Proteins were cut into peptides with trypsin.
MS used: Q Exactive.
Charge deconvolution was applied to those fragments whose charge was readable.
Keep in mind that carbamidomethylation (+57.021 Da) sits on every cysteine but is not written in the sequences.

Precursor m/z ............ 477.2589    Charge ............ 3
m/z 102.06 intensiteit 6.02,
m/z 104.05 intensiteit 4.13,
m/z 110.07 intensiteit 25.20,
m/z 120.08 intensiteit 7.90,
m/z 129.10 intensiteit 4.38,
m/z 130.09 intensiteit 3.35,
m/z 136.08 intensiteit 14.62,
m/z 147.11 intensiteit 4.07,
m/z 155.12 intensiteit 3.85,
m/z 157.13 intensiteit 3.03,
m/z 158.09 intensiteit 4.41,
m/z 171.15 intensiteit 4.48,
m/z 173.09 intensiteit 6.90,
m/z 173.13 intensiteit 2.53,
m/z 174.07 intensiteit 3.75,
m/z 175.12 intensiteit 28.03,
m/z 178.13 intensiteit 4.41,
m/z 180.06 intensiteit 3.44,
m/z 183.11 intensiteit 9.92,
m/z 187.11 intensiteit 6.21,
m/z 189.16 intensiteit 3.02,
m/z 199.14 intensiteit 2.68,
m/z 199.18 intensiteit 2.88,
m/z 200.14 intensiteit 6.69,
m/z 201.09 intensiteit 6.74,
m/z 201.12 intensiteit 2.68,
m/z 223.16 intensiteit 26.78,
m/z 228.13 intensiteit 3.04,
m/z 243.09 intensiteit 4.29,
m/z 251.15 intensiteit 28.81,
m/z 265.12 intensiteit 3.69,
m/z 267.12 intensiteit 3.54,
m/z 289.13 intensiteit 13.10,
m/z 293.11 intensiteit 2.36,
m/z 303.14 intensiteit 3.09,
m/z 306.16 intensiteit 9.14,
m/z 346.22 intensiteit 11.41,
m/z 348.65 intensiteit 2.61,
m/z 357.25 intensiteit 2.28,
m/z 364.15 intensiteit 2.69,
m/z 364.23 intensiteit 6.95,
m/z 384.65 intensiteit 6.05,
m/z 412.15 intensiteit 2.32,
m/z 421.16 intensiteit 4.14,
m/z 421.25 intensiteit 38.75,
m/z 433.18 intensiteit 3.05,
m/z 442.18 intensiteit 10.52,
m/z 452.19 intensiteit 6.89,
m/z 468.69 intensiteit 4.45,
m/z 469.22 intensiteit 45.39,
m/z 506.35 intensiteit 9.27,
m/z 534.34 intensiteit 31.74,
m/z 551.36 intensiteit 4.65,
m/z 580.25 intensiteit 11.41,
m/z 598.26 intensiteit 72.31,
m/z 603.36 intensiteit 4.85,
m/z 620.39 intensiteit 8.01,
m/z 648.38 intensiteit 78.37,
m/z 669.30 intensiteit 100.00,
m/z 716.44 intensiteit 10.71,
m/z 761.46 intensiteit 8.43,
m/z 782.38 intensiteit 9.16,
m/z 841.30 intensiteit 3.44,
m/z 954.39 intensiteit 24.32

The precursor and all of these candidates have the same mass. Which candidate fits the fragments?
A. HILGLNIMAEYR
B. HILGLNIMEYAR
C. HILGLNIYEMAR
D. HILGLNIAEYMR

The answer is D, HILGLNIAEYMR. Matched ions (b and y): 9 for A, 9 for B, 9 for C and 12 for D.

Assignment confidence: almost certain, 99%
Fragment assignments: 102.06: imm(E), 104.05: imm(M), 110.07: imm(H), 136.08: imm(Y), 158.09: y1-NH3, 173.09: AE-CO internal, 175.12: y1, 200.14: LN-CO internal, 201.09: AE internal, 223.16: a2, 228.13: LN internal, 251.15: b2, 265.12: EY-CO internal, 289.13: y2-NH3, 293.11: EY internal, 306.16: y2, 346.22: b3-H2O, 364.15: AEY internal, 364.23: b3, 421.25: b4, 452.19: y3-NH3, 469.22: y3, 506.35: a5, 534.34: b5, 580.25: y4-H2O, 598.26: y4, 620.39: a6, 648.38: b6, 669.30: y5, 761.46: b7, 782.38: y6